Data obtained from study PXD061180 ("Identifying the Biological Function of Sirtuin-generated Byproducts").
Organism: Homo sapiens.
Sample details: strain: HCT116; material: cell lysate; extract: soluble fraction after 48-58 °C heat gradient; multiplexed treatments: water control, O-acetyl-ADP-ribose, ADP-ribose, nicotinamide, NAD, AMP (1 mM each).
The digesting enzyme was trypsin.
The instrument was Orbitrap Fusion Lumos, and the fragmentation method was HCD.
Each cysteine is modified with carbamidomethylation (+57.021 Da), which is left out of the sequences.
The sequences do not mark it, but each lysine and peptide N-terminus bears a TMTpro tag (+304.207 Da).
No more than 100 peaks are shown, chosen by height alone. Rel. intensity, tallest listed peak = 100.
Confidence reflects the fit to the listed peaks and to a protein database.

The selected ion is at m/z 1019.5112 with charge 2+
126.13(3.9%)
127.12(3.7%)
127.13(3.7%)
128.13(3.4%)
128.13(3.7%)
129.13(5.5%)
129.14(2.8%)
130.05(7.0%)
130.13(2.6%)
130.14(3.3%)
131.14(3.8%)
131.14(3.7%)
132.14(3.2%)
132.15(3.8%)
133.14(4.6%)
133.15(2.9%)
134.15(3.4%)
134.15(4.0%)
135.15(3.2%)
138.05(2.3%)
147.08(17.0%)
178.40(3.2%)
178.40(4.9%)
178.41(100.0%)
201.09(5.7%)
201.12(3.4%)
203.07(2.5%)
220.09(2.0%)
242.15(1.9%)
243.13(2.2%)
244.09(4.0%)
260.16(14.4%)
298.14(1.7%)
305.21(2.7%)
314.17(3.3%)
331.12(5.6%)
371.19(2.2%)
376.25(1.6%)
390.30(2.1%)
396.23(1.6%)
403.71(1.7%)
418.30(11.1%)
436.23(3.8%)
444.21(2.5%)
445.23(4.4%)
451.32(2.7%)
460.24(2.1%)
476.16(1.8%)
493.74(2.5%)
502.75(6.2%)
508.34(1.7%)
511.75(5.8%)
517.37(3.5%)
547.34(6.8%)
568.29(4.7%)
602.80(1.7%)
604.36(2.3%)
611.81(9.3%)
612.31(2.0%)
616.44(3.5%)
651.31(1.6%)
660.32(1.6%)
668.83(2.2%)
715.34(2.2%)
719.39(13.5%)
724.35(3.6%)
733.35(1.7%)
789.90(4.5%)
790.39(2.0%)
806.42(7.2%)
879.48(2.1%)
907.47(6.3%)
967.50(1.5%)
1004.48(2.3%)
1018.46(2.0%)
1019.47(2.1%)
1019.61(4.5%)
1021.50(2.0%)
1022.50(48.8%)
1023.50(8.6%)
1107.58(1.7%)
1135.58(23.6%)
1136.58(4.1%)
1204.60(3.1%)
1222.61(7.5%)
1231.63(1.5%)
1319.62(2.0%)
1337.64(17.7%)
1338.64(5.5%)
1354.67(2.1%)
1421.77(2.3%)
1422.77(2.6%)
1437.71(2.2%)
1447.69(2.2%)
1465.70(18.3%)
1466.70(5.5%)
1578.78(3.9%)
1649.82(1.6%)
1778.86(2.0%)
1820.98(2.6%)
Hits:
1. LEGDSTDLSDQIAELQ 99%
Elemental formula: C79[13C]7H141N19[15N]2O35; Calculated mass: 2037.0074 Da; Precursor mass error: +0.2 ppm; Share of listed intensity explained: 61%; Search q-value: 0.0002; Precursor neutral mass: 2037.008 Da
Peaks accounted for:
tag reporter: 126.13
tag reporter: 127.12
tag reporter: 127.13
tag reporter: 128.13
tag reporter: 128.13
tag reporter: 129.13
tag reporter: 129.14
tag reporter: 130.13
tag reporter: 130.14
tag reporter: 131.14
tag reporter: 131.14
tag reporter: 132.14
tag reporter: 132.15
tag reporter: 133.14
tag reporter: 133.15
tag reporter: 134.15
tag reporter: 134.15
tag reporter: 135.15
y1: 147.08
int(AE): 201.09
int(LS): 201.12
int(DS): 203.07
y2-H2O: 242.15
y2-NH3: 243.13
int(DQ): 244.09
y2: 260.16
cleaved tag: 305.21
int(IAE): 314.17
int(SDQ): 331.12
y3-H2O: 371.19
a1: 390.30
b1: 418.30
int(LSDQ): 444.21
y4: 460.24
b2: 547.34
b3: 604.36
b4: 719.39
b5: 806.42
a6: 879.48
b6: 907.47
b7-H2O: 1004.48
b7: 1022.50
b7 13C: 1023.50
a8: 1107.58
b8: 1135.58
b8 13C: 1136.58
b9-H2O: 1204.60
b9: 1222.61
y12: 1319.62
b10: 1337.64
b10 13C: 1338.64
a11: 1437.71
b11-H2O: 1447.69
b11: 1465.70
b11 13C: 1466.70
b12: 1578.78
b13: 1649.82
b14: 1778.86